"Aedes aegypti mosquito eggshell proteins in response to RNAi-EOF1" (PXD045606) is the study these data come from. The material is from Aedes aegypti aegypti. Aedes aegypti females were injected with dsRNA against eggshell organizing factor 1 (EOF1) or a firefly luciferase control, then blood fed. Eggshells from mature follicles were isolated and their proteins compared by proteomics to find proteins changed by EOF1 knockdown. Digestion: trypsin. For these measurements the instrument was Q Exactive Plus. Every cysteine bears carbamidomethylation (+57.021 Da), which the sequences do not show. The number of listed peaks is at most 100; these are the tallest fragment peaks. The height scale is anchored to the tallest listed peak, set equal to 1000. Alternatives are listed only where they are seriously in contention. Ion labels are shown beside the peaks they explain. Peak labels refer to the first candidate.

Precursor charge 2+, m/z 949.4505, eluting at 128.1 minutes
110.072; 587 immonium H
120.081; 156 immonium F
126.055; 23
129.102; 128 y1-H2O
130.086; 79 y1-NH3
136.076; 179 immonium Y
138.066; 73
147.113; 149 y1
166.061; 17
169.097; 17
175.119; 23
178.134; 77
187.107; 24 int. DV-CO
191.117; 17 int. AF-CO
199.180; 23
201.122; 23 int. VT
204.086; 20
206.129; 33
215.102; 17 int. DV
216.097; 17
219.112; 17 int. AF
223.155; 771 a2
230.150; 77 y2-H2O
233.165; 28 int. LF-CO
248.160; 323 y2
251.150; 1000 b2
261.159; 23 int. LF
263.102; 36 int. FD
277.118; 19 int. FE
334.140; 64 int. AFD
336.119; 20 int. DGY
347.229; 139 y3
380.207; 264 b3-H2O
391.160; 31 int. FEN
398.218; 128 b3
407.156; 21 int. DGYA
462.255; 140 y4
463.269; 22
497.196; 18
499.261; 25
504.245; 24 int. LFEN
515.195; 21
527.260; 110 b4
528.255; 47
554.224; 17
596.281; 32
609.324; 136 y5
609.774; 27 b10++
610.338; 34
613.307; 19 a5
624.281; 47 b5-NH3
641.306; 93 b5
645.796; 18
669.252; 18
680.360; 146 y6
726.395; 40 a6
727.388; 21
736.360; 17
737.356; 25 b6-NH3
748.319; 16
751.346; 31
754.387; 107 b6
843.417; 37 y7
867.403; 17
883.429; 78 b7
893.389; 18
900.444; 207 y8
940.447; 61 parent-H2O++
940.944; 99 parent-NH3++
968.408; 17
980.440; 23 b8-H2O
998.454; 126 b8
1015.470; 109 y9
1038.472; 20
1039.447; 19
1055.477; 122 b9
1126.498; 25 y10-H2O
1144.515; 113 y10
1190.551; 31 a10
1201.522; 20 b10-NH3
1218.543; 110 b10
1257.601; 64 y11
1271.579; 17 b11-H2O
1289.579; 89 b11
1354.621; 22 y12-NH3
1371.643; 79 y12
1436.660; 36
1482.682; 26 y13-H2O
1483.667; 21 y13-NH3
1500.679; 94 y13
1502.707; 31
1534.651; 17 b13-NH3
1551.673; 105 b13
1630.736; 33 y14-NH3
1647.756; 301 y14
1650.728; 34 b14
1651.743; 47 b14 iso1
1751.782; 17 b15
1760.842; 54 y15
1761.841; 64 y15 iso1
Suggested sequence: HLFENLEDGYAFDVTK
Conf.: 99%
Mods: none | Chemical formula: C87H124N20O28 | Theoretical neutral mass: 1896.8894 Da | Precursor mass error: -1.6 ppm | Cleavages seen: 15 of 15 | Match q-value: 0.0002 | Residues the ladder does not order: none